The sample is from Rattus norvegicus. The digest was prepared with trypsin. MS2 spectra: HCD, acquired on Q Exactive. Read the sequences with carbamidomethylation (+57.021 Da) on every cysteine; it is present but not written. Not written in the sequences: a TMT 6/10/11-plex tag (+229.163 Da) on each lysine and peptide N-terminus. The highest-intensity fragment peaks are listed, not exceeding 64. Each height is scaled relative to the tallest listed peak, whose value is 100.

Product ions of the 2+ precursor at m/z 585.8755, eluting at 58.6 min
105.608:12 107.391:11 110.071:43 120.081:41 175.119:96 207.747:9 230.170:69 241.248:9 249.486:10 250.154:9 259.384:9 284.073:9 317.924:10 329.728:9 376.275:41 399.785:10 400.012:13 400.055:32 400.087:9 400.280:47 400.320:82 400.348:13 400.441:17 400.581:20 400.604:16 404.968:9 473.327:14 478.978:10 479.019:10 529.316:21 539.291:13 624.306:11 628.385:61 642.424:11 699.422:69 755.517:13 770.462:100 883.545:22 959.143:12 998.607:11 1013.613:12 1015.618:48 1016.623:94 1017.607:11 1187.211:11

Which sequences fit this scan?
GELVAAILR
Conf.: confident

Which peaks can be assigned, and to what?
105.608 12 unknown
107.391 11 unknown
110.071 43 unknown
120.081 41 unknown
175.119 96 y(1)+
207.747 9 unknown
230.170 69 tag ion
241.248 9 unknown
249.486 10 unknown
250.154 9 unknown
259.384 9 unknown
284.073 9 unknown
317.924 10 unknown
329.728 9 unknown
376.275 41 unknown
399.785 10 unknown
400.012 13 unknown
400.055 32 unknown
400.087 9 unknown
400.280 47 unknown
400.320 82 unknown
400.348 13 unknown
400.441 17 unknown
400.581 20 unknown
400.604 16 unknown
404.968 9 unknown
473.327 14 unknown
478.978 10 unknown
479.019 10 unknown
529.316 21 b(3)+
539.291 13 unknown
624.306 11 unknown
628.385 61 b(4)+
642.424 11 y(6)+
699.422 69 b(5)+
755.517 13 y(7)+
770.462 100 b(6)+
883.545 22 b(7)+
959.143 12 unknown
998.607 11 unknown
1013.613 12 unknown
1015.618 48 unknown
1016.623 94 unknown
1017.607 11 unknown
1187.211 11 unknown